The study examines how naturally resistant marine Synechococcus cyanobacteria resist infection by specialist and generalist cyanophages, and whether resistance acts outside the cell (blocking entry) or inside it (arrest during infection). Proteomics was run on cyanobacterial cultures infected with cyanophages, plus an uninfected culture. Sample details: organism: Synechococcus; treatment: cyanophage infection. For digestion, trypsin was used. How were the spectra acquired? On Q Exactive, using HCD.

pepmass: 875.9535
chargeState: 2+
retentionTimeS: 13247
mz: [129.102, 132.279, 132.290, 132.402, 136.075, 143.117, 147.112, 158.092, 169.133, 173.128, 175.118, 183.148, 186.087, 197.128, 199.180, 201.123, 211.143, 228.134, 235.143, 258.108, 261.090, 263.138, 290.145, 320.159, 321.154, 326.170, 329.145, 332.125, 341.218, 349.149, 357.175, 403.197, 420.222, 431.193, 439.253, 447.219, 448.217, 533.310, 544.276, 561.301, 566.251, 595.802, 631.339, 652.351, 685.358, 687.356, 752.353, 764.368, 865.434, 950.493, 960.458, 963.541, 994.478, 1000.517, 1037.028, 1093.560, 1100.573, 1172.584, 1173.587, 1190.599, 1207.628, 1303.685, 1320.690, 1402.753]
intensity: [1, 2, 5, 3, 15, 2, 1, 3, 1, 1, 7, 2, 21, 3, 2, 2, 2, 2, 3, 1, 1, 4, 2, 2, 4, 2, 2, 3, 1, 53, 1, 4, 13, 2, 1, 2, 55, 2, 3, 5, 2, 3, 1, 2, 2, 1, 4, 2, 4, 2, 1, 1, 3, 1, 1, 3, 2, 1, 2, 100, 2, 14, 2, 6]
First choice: (cam)-AGYVIPVEISVFEDR [moderate, 70%]
Observed mass: 1749.892 Da
Peak assignments: 136.075 [immonium Y], 158.092 [a2], 169.133 [PV-CO internal], 173.128 [IS-CO internal], 175.118 [y1], 183.148 [IP-CO internal], 186.087 [b2], 197.128 [PV internal], 201.123 [IS internal], 211.143 [IP internal], 235.143 [YV-CO internal], 263.138 [YV internal], 290.145 [y2], 320.159 [GYV internal], 321.154 [a3], 326.170 [PVE internal], 349.149 [b3], 420.222 [a4], 439.253 [IPVE internal], 448.217 [b4], 561.301 [b5], 566.251 [y4], 595.802 [y10^2], 652.351 [y11^2], 752.353 [y6], 865.434 [y7], 994.478 [y8], 1172.584 [y10-H2O], 1190.599 [y10], 1303.685 [y11], 1402.753 [y12]